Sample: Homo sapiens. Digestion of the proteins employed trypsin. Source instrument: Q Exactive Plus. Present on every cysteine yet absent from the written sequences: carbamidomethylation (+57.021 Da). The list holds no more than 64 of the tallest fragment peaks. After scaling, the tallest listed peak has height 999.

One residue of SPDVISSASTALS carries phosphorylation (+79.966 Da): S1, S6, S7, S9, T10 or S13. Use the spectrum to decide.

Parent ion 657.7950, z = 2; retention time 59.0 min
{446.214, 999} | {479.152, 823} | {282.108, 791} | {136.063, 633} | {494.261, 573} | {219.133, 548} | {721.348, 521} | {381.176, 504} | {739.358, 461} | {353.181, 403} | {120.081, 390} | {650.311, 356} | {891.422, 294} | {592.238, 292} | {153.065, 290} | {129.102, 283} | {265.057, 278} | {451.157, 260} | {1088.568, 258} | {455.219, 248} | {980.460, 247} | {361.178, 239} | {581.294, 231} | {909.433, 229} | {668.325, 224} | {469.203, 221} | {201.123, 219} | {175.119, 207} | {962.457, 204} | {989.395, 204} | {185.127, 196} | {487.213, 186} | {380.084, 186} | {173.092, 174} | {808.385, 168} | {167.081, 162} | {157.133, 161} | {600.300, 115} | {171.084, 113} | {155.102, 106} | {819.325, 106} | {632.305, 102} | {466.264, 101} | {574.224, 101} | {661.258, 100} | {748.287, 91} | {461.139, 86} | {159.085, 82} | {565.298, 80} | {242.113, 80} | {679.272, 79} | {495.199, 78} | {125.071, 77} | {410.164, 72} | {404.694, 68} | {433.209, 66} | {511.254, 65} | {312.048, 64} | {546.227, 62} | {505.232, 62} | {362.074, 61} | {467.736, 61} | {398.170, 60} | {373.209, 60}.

Ion(s) b(2) at 265.057, b(4) at 479.152 and b(5) at 592.238: match for S1, no match for S6. ion(s): b(2) at 265.057, b(4) at 479.152 and b(5) at 592.238 | fits: S1 | does not fit: S7. Evidence: b(2) at 265.057, b(4) at 479.152 and b(5) at 592.238. Fits S1. Does not fit S9. site: S1 | peptide: S(ph)PDVISSASTALS.

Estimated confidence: firm
Peaks accounted for: 479.152 is b(4); 282.108 is b(3)-H3PO4; 494.261 is b(5)-H3PO4; 219.133 is y(2); 381.176 is b(4)-H3PO4; 739.358 is b(8)-H3PO4; 592.238 is b(5); 265.057 is b(2); 451.157 is a(4); 581.294 is b(6)-H3PO4; 668.325 is b(7)-H3PO4; 201.123 is y(2)-H2O; 185.127 is int AL; 380.084 is b(3); 173.092 is int TA; 167.081 is b(2)-H3PO4; 157.133 is int AL-CO; 819.325 is b(8)-H2O; 574.224 is b(5)-H2O; 661.258 is b(6)-H2O; 748.287 is b(7)-H2O; 461.139 is b(4)-H2O; 679.272 is b(6); 362.074 is b(3)-H2O; 373.209 is y(4)-H2O